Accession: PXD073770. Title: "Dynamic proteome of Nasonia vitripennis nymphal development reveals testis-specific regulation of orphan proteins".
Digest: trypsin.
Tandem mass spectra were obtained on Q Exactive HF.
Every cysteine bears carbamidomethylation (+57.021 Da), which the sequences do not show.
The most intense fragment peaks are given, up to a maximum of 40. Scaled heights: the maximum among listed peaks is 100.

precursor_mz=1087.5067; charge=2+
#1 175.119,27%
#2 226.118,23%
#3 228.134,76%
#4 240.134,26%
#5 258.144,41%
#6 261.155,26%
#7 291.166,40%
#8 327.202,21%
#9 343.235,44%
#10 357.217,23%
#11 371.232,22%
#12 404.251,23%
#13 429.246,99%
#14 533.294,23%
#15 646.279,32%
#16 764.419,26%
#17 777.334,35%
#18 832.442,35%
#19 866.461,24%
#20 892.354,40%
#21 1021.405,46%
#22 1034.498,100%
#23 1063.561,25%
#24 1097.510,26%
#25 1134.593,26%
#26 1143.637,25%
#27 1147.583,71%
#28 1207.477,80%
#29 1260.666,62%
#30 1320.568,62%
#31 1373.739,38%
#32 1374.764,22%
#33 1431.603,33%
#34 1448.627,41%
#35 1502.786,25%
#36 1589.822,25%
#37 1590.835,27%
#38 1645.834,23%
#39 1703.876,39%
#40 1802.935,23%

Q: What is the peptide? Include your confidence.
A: LNVNDGLQLWEDMGCPANK, 99%

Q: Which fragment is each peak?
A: y4 429.25, y10 1207.48, b2 228.13, y11 1320.57, y9 1021.41, y12 1448.63, y7 777.33, y12-NH3 1431.60, y2 261.16, b3 327.20

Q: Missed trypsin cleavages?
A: None were missed.

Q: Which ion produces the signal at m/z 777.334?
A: At m/z 777.334: y7, corresponding to the last 7 residues (MGCPANK), charge 1+.

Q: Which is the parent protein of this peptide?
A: chitinase (100117528, A0A7M7H4J2), residues 250 to 268.